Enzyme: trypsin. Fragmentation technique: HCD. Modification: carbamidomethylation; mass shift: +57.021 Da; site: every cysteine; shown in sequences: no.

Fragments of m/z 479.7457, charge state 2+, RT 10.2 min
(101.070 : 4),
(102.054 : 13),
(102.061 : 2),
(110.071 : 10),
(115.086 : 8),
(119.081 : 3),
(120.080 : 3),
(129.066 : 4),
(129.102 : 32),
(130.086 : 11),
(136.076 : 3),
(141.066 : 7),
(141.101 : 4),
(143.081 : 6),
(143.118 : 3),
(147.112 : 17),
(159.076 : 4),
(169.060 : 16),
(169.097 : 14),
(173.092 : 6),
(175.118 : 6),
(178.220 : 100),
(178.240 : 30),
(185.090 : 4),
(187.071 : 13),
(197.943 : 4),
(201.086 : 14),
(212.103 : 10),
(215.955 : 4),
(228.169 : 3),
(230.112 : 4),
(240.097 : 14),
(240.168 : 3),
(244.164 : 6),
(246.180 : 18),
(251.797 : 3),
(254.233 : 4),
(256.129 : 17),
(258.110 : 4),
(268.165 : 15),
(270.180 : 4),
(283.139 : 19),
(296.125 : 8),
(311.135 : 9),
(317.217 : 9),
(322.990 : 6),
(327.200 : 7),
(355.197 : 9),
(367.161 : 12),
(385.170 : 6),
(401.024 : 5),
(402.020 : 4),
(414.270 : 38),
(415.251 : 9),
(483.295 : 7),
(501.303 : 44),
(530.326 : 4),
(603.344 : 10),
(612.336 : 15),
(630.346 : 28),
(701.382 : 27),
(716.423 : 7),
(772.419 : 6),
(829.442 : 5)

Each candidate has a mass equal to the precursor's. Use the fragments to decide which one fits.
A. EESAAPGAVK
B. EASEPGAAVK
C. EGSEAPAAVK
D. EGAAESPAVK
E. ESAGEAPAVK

The answer is EGAAESPAVK, option D.

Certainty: confident, 99%
What each peak is:
y5: 501.303
y4: 414.270
y1-H2O: 129.102
y6: 630.346
y7: 701.382
y2: 246.180
y1: 147.112
internal-SPA: 256.129
b2-H2O: 169.060
y6-H2O: 612.336
internal-PAV: 268.165
internal-AE: 201.086
b3-H2O: 240.097
internal-PA: 169.097
a1: 102.054
b2: 187.071
y1-NH3: 130.086
b4-H2O: 311.135
internal-SPAV: 355.197
y3: 317.217
internal-AA-CO: 115.086
y5-H2O: 483.295
internal-AE-CO: 173.092
internal-AESP: 385.170
y8: 772.419
internal-AA: 143.081
y9: 829.442
b3: 258.110
internal-SP: 185.090
internal-GA-CO: 101.070
internal-GA: 129.066
internal-PA-CO: 141.101
a2: 159.076
a3: 230.112
y2-H2O: 228.169